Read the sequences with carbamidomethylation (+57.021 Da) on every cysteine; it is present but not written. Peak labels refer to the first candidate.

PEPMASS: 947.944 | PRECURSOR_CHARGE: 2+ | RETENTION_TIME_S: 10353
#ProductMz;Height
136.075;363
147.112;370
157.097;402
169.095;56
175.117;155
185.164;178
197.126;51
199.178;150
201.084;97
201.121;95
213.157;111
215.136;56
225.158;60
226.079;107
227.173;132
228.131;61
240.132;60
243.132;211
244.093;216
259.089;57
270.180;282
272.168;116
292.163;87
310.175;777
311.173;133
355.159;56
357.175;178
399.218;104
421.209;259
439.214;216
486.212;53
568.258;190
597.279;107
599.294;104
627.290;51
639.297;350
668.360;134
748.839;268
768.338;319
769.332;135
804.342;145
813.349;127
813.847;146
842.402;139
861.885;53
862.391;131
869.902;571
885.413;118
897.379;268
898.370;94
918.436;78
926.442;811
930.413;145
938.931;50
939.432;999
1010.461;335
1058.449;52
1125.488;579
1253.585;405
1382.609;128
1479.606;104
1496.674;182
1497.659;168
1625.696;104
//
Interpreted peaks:
147.112	y1
310.175	y2
439.214	y3
568.258	y4
639.297	y5
768.338	y6
897.379	y7
1010.461	y8
1125.488	y9
1253.585	y10
627.290	y10++
1382.609	y11
1496.674	y12
748.839	y12++
1625.696	y13
813.349	y13++
869.902	y14++
157.097	b1
270.180	b2
399.218	b3
885.413	b7
292.163	y2-H2O
421.209	y3-H2O
804.342	y13-H2O++
938.931	p-H2O++
939.432	p-NH3++
201.084	internal EA
215.136	internal LE-CO
226.079	internal EN-H2O
243.132	internal LE
244.093	internal EN
259.089	internal EE
357.175	internal LEN
136.075	immonium Y
813.847	y13++ isotope
Interpretation: [Carbamyl]-ILENEKDLEEAEEYK - confident
Modifications: carbamylation on the N-terminus
Calculated monoisotopic mass: 1893.8844 Da
Cleavages seen: 14 of 14
Protein's organism: Homo sapiens

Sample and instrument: The biological source of the sample is Homo sapiens. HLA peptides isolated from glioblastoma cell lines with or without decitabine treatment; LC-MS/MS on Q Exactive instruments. Experimental condition: material: glioblastoma cell line cells. Fragmentation technique: HCD.